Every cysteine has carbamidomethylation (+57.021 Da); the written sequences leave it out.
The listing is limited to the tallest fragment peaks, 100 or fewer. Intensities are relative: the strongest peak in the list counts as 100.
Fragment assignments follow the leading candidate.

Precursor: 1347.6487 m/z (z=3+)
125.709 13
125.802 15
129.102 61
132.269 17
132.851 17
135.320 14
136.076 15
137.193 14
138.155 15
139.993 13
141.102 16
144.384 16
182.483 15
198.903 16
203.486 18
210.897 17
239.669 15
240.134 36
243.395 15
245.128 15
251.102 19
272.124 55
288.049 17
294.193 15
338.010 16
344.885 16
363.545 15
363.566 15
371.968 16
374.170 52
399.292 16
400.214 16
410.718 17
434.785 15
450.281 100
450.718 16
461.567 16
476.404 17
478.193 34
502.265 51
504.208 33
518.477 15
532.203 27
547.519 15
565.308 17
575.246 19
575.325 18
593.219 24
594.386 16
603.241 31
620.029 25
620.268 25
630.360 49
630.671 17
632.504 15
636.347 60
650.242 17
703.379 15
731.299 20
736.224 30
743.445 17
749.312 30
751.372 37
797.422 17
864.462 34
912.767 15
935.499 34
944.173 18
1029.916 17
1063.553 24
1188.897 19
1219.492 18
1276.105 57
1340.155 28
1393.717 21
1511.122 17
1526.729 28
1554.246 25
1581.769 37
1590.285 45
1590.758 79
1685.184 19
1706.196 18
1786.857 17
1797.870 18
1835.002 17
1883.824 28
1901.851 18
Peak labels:
450.281  y3 +FRK
565.308  y4 +D
636.347  y5 +A
751.372  y6 +D
864.462  y7 +L
935.499  y8 +A
1063.553  y9 +Q
1901.851  y16
1590.285  y27++
272.124  b3 +GVD
620.268  b6 +YNA
749.312  b7 +E
1883.824  y16-H2O
1581.769  y27-NH3++
532.203  b5-NH3
603.241  b6-NH3
731.299  b7-H2O
129.102  a2
374.170  int. PFE
478.193  int. YNAE
502.265  int. PFEK
630.360  int. PFEKK
136.076  imm Y
Assignment: GVDYNAEIPFEKKPALGFYDTSEENYQALDADFRK
Confidence in the match: 0.90
Bond coverage: 12 of 34 | Measured neutral mass: 4039.924 Da | Residues the ladder does not order: G1-D3, Y4-A6, P9-Y19, D20-Y26, F33-K35

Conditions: Material from Homo sapiens was analysed. Experimental condition: clinical group: histologically normal; time: fetal; material: ovary; extract: basic reversed-phase peptide fractionation; method: basic reversed-phase fractionation, LTQ Orbitrap Elite; fraction: 11. enzyme=trypsin. Spectra were acquired by HCD fragmentation.